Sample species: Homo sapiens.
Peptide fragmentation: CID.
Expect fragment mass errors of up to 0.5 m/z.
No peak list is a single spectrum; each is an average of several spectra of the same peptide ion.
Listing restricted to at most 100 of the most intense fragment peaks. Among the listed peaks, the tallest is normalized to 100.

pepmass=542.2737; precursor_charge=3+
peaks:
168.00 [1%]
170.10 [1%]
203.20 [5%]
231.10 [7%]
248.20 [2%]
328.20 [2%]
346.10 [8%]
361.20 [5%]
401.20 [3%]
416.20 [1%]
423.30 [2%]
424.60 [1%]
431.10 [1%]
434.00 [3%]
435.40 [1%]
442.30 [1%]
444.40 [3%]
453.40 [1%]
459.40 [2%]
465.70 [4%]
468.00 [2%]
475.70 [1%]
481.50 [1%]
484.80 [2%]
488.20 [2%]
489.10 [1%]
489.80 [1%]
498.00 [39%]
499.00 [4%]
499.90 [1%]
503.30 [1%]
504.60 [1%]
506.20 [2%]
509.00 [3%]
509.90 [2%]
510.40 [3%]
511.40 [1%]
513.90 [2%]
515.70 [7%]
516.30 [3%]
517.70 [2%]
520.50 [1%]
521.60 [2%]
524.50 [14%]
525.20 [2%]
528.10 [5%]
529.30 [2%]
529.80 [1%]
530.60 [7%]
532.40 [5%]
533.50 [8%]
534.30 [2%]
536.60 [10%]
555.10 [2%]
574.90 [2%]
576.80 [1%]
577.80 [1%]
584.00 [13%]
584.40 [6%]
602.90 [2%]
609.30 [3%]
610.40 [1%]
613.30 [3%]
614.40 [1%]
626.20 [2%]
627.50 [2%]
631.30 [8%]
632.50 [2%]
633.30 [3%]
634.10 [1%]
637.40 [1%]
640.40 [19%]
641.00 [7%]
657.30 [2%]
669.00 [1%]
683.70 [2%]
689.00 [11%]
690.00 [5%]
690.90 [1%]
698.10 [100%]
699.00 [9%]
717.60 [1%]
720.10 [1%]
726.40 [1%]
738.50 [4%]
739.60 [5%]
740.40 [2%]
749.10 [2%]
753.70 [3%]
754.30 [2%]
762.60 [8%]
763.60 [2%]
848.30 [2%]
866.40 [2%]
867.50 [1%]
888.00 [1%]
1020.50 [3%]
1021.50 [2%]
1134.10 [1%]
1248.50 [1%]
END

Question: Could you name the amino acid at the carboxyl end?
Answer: It is lysine (K).

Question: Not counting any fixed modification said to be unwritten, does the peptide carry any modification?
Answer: Negative.

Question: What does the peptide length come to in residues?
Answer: The peptide is 14 residues long.

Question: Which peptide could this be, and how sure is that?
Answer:
  TEDLGDKKEGEYIK (confidence 99%)

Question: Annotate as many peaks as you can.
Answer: 698.10 [y12++] | 498.00 [y8++] | 640.40 [y11++] | 584.00 [y10++] | 689.00 [y12-H2O++] | 536.60 [parent-H2O+++] | 631.30 [b6] | 346.10 [b3] | 762.60 [y13++] | 231.10 [b2] | 203.20 [a2] | 738.50 [y6] | 609.30 [y5] | 434.00 [y7++] | 516.30 [b5] | 444.40 [b8++] | 613.30 [b6-H2O] | 459.40 [b4] | 614.40 [b6-H2O iso1] | 610.40 [y5 iso1]

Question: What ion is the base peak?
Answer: m/z 698.10 corresponds to y12++, i.e. the last 12 residues (DLGDKKEGEYIK), charge 2+.